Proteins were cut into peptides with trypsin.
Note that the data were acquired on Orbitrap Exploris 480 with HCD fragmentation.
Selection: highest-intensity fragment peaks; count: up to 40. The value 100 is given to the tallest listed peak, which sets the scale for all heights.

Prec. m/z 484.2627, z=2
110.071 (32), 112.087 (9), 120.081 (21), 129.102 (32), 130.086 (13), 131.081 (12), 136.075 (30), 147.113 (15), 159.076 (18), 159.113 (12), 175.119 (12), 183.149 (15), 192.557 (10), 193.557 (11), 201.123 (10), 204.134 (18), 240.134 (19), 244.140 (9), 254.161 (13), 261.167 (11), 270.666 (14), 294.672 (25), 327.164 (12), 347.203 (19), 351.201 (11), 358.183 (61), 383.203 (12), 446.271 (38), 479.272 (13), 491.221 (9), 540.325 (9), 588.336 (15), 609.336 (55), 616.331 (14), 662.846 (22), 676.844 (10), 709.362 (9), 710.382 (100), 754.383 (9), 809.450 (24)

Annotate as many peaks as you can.
mz,ion
175.119,y1 +R
347.203,y3 +AT
446.271,y4 +V
609.336,y5 +Y
710.382,y6 +T
809.450,y7 +V
159.076,b2 +AS
240.134,b3-H2O
131.081,a2
201.123,int(VT)
112.087,imm(R-NH3)
136.075,imm(Y)

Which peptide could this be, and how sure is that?
ASVTYVATR
Estimated confidence: 99%

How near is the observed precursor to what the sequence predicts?
Since the calculated m/z is 484.2640, the error works out to -2.7 ppm.

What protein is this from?
Dehydrin (GLYMA_09G185500, K7LEQ5, Glycine max), residues 62 to 70; it is shared, with other genes numbering 4.